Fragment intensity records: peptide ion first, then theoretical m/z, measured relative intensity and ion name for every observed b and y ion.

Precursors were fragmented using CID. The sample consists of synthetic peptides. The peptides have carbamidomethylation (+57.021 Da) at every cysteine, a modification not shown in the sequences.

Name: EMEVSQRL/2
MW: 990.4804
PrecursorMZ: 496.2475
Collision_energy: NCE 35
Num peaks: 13
261.090 4 b2+
288.203 14 y2+
366.206 5 y6++
390.133 6 b3+
416.262 18 y3+
430.700 12 b7++
431.726 2 y7++
489.201 1 b4+
503.294 100 y4+
576.233 2 b5+
602.362 20 y5+
731.405 13 y6+
860.393 2 b7+

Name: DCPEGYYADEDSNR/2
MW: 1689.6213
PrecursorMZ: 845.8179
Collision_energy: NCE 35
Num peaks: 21
276.065 3 b2+
376.194 2 y3+
491.221 4 y4+
502.160 3 b4+
559.182 2 b5+
620.263 4 y5+
708.289 100 y12++
722.245 12 b6+
735.290 10 y6+
788.304 4 y13++
806.328 14 y7+
885.308 6 b7+
956.345 5 b8+
969.391 26 y8+
1071.372 2 b9+
1132.454 5 y9+
1189.476 11 y10+
1200.415 2 b10+
1315.442 2 b11+
1318.518 1 y11+
1415.571 14 y12+

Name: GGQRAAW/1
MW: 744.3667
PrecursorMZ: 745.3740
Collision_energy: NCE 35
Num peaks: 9
243.109 10 b3+
276.134 1 y2+
347.171 2 y3+
399.210 100 b4+
470.247 32 b5+
503.272 20 y4+
541.284 80 b6+
631.331 11 y5+
688.353 3 y6+

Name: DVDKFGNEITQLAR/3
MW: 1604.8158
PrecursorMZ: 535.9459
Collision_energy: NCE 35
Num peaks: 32
175.119 6 y1+
215.103 15 b2+
244.153 4 y4++
246.156 13 y2+
294.677 11 y5++
303.150 1 b5++
330.130 3 b3+
351.219 12 y6++
359.240 22 y3+
388.682 3 b7++
415.740 3 y7++
453.204 9 b8++
458.225 6 b4+
487.299 32 y4+
501.272 8 y9++
509.746 63 b9++
560.269 17 b10++
574.807 3 y10++
588.346 45 y5+
605.293 2 b5+
624.299 17 b11++
638.854 13 y11++
662.314 4 b6+
680.841 16 b12++
696.367 100 y12++
701.430 9 y6+
716.359 14 b13++
745.902 7 y13++
776.357 3 b7+
830.473 4 y7+
905.400 14 b8+
1018.484 4 b9+

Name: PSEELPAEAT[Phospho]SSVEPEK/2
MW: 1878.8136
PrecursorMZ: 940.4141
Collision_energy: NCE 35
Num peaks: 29
314.135 3 b3+
373.208 14 y3+
443.177 13 b4+
502.251 4 y4+
514.221 2 y9++
556.261 47 b5+
578.742 1 y10++
601.319 2 y5+
614.261 2 y11++
653.314 6 b6+
662.787 1 y12++
688.351 7 y6+
719.329 3 y13++
724.351 6 b7+
775.383 16 y7+
848.372 1 y15++
853.394 14 b8+
891.888 100 y16++
924.431 10 b9+
956.397 1 y8+
1027.434 10 y9+
1105.445 2 b10+
1156.477 1 y10+
1227.514 19 y11+
1324.567 92 y12+
1378.577 3 b13+
1437.651 6 y13+
1507.620 9 b14+
1733.715 1 b16+

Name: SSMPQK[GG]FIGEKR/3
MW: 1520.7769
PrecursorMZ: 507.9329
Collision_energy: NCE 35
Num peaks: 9
175.071 2 b2+
303.214 3 y2+
489.278 8 y4+
496.288 7 y7++
560.317 2 y8++
608.844 100 y9++
610.292 14 b10++
674.364 33 y10++
717.880 2 y11++

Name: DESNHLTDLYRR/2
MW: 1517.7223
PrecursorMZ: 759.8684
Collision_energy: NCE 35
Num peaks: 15
537.296 7 y8++
583.211 4 b5+
594.318 3 y9++
607.367 33 y4+
637.834 37 y10++
672.813 2 b11++
696.295 6 b6+
702.355 100 y11++
722.394 3 y5+
797.342 5 b7+
823.442 1 y6+
912.369 31 b8+
936.526 1 y7+
1188.517 1 b10+
1344.618 7 b11+

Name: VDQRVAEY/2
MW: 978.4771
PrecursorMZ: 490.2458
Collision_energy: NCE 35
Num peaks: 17
182.081 30 y1+
215.103 6 b2+
311.124 10 y2+
335.188 2 b6++
343.161 2 b3+
382.161 8 y3+
383.198 4 y6++
399.709 30 b7++
440.712 2 y7++
481.229 100 y4+
499.262 3 b4+
598.331 10 b5+
637.330 4 y5+
669.368 37 b6+
765.389 12 y6+
798.410 60 b7+
880.416 3 y7+

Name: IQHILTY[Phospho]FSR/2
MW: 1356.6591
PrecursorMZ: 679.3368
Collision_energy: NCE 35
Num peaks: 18
242.150 3 b2+
262.151 1 y2+
379.209 19 b3+
409.219 3 y3+
475.231 1 b7++
492.293 17 b4+
558.766 100 y8++
605.377 11 b5+
622.795 2 y9++
652.249 9 y4+
706.425 3 b6+
753.297 19 y5+
866.381 62 y6+
949.454 2 b7+
979.465 25 y7+
1096.523 2 b8+
1116.524 20 y8+
1183.555 1 b9+

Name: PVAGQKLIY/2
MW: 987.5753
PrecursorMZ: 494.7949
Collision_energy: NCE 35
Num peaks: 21
182.081 44 y1+
197.128 33 b2+
268.166 10 b3+
268.676 1 y4++
291.174 3 b6++
295.165 18 y2+
325.187 5 b4+
347.716 18 b7++
361.216 7 y6++
404.258 79 b8++
408.249 2 y3+
446.269 11 y8++
453.246 11 b5+
536.344 5 y4+
581.341 12 b6+
664.403 3 y5+
694.425 34 b7+
721.424 19 y6+
792.461 100 y7+
807.509 94 b8+
891.530 7 y8+

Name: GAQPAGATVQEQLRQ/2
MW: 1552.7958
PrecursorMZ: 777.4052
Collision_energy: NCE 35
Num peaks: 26
257.124 1 b3+
303.178 5 y2+
416.262 4 y3+
425.214 4 b5+
482.236 2 b6+
544.320 5 y4+
553.273 7 b7+
649.347 100 y12++
654.321 4 b8+
673.363 7 y5+
704.371 46 b14++
713.376 14 y13++
748.894 2 y14++
753.389 7 b9+
801.421 15 y6+
881.448 4 b10+
900.490 7 y7+
1001.537 16 y8+
1010.490 4 b11+
1072.575 4 y9+
1129.596 12 y10+
1138.549 3 b12+
1200.633 2 y11+
1251.633 7 b13+
1297.686 19 y12+
1407.734 2 b14+

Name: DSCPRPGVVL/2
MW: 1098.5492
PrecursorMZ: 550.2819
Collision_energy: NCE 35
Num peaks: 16
231.170 14 y2+
330.239 1 y3+
363.097 12 b3+
369.237 2 y7++
387.260 1 y4+
435.200 5 b8++
449.252 30 y8++
484.735 100 b9++
492.768 3 y9++
616.251 14 b5+
640.414 2 y6+
713.304 2 b6+
737.467 53 y7+
869.393 40 b8+
897.497 3 y8+
968.462 9 b9+

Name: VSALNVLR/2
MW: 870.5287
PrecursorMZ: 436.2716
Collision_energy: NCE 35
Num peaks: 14
175.119 9 y1+
187.108 27 b2+
258.145 9 b3+
288.203 20 y2+
343.221 27 y6++
371.229 13 b4+
387.271 20 y3+
485.272 4 b5+
501.314 60 y4+
584.340 5 b6+
614.398 35 y5+
685.436 100 y6+
697.424 5 b7+
772.468 31 y7+